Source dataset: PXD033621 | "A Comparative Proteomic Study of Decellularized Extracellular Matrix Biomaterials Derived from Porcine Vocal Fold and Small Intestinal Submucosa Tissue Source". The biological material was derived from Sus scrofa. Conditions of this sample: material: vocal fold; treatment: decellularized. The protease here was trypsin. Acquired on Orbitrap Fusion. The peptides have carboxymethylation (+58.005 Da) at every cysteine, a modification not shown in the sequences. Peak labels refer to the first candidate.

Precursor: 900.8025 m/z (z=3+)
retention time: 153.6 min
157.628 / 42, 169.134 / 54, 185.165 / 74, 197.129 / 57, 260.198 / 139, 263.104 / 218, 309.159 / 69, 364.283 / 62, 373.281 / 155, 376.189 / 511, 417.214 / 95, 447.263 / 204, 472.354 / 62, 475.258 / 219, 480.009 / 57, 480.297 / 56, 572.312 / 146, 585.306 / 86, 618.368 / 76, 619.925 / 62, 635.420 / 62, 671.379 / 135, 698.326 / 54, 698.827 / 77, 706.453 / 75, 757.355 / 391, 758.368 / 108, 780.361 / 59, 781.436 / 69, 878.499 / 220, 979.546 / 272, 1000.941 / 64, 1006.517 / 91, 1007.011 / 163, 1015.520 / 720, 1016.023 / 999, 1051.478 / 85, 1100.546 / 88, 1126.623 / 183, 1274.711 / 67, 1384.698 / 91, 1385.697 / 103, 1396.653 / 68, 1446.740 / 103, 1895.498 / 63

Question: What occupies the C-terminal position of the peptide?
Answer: Lysine, symbol K.

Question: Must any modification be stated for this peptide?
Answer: Modifications to report: none.

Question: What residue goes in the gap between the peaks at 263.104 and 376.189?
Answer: Delta = 113.085; match: leucine or isoleucine (L/I) (residue mass 113.084).

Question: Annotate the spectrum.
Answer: {"y2": 260.198, "y3": 373.281, "y4": 472.354, "y5": 635.420, "y6": 706.453, "y8": 878.499, "y9": 979.546, "y10": 1126.623, "y18^2+": 1015.520, "b2": 263.104, "b3": 376.189, "b4": 475.258, "b5": 572.312, "b6": 671.379, "y18-H2O^2+": 1006.517, "y18-NH3^2+": 1007.011, "a4": 447.263, "int(VP-CO)": 169.134, "int(VP)": 197.129, "int(PPN)": 309.159, "int(PPNLY)": 585.306, "int(PVPPNL)": 618.368, "y18^2+ isotope": 1016.023}

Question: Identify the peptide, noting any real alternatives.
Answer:
- FDLVPVPPNLYGDFFTGDAYVILK	confident, 99%

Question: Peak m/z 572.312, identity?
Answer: The ion observed at m/z 572.312 is b5. It represents the first 5 residues (FDLVP), charge 1+.

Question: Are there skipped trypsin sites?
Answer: No.

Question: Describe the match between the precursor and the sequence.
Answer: Compared with the calculated m/z (900.8035), the error amounts to -1.1 ppm.